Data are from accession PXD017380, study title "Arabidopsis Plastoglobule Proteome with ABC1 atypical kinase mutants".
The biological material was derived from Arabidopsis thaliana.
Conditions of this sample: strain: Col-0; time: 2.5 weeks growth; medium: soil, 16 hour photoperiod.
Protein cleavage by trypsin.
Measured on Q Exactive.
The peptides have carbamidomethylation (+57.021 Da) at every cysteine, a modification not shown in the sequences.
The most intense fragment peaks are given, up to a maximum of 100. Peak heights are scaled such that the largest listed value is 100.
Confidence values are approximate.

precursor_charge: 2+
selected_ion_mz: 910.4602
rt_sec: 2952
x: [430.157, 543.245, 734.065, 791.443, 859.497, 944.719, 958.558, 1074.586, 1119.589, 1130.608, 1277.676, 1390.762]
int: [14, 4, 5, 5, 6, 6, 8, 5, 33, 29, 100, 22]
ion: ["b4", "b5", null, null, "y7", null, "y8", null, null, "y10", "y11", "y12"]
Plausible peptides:
  DANEIFGDVDELLTIR	probable
Modifications: none
Elemental formula: C79H126N20O29
Observed mass: 1818.906 Da